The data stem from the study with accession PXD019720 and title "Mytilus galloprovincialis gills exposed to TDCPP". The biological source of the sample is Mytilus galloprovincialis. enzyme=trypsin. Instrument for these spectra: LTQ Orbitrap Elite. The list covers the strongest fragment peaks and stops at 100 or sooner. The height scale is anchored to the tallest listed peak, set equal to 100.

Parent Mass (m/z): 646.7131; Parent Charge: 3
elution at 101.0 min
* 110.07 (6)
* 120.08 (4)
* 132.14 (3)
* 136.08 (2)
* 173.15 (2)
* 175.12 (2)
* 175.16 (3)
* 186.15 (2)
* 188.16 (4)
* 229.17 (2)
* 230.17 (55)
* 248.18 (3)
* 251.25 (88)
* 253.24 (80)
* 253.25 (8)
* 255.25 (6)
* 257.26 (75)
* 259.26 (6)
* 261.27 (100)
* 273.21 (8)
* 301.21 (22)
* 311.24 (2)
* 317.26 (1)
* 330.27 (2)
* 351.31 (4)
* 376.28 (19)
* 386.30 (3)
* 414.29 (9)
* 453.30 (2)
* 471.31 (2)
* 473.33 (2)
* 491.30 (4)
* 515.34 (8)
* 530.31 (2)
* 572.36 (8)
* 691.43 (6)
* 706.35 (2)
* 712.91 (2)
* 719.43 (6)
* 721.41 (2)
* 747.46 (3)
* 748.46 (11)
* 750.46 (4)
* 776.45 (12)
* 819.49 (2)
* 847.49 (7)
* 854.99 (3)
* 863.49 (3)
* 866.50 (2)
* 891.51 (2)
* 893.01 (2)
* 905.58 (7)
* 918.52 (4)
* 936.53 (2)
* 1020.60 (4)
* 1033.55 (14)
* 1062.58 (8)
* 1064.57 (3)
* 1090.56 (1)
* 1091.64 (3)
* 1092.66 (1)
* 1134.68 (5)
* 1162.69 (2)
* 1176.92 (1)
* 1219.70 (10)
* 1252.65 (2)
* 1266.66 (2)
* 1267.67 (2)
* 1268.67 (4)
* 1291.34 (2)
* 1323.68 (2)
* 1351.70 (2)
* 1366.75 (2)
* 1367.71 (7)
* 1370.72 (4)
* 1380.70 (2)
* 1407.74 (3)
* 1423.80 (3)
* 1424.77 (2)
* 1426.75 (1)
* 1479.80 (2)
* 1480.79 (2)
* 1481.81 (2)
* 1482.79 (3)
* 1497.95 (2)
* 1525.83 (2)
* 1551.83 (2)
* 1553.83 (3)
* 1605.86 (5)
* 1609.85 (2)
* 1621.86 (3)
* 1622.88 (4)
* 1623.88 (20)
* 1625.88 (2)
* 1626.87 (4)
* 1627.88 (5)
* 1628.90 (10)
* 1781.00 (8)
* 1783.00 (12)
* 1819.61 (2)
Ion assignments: 376.28 = y1, 491.30 = y2, 905.58 = y4, 453.30 = y4(2+), 1020.60 = y5, 1091.64 = y6, 1162.69 = y7, 1219.70 = y8, 1423.80 = y10, 301.21 = b1, 414.29 = b2, 515.34 = b3, 572.36 = b4, 719.43 = b5, 776.45 = b6, 847.49 = b7, 918.52 = b8, 1033.55 = b9, 1090.56 = b10, 273.21 = a1, 386.30 = a2, 691.43 = a5, 748.46 = a6, 819.49 = a7, 1062.58 = a10, 120.08 = Imm-F, 230.17 = tag ion
Possible sequences:
  [+229.1629]-ALTGFGAADGK[+229.1629]DK[+229.1629], probability 99%
PTMs: a TMT 6/10/11-plex tag on the N-terminus, a TMT 6/10/11-plex tag on K11 and a TMT 6/10/11-plex tag on K13
Cleavages seen: 12 of 12
Species: Mytilus galloprovincialis
Order taken from the database: none